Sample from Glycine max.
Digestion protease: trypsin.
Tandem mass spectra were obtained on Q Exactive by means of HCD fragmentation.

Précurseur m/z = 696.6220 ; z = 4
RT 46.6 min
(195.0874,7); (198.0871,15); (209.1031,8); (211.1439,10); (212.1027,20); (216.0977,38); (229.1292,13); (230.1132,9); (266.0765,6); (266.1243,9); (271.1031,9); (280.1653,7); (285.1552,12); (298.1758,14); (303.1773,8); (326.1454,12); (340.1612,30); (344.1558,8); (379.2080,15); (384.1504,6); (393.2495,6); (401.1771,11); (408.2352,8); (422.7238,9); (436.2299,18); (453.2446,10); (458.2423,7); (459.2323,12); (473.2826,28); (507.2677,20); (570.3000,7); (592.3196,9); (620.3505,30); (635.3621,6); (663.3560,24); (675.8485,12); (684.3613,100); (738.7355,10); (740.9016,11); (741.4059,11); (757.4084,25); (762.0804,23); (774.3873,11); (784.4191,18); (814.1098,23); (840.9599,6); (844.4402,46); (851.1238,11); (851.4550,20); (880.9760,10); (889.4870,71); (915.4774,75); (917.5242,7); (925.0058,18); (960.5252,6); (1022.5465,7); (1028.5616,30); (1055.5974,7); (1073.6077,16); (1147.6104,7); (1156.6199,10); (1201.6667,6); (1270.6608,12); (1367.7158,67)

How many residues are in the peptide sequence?
It contains 27 residues.

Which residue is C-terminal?
R, that is, arginine.

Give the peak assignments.
y(2) +QR = 303.1773; y(4) +GL = 473.2826; y(5) +F = 620.3505; y(6) +H = 757.4084; y(6) 2+ = 379.2080; y(7) +S = 844.4402; y(7) 2+ = 422.7238; y(8) +A = 915.4774; y(8) 2+ = 458.2423; y(9) +L = 1028.5616; y(10) +Q = 1156.6199; y(11) +N = 1270.6608; y(12) +P = 1367.7158; y(12) 2+ = 684.3613; y(13) 2+ +L = 740.9016; y(14) 2+ +S = 784.4191; y(15) 2+ +I = 840.9599; y(16) 2+ +P = 889.4870; y(17) 2+ +A = 925.0058; y(22) 3+ = 762.0804; y(24) 3+ +GV = 814.1098; b(2) +NT = 216.0977; b(3) +Q = 344.1558; b(4) +G = 401.1771; y(10)-NH3 2+ = 570.3000; y(12)-NH3 2+ = 675.8485; y(16)-NH3 2+ = 880.9760; b(2)-H2O = 198.0871; b(3)-H2O = 326.1454; b(4)-NH3 = 384.1504; b(10)-H2O 2+ = 459.2323; int(GH) = 195.0874; int(HA) = 209.1031; int(PI) = 211.1439; int(PN) = 212.1027; int(TQ) = 230.1132; int(GHA) = 266.1243; int(PIS-H2O) = 280.1653; int(QGV) = 285.1552; int(PIS) = 298.1758; int(PNQ) = 340.1612; int(LPNQ) = 453.2446; y(13) 2+ M+1 = 741.4059

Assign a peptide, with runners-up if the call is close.
NTQGVAGLGHAPISLPNQLASHFGLQR
How sure: confident

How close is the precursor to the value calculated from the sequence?
Taking 696.6229 as the calculated m/z, the error equals -1.4 ppm.

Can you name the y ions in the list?
y2, y4, y5, y6, y7, y8, y9, y10, y11, y12, y13, y14, y15, y16, y17, y22 and y24.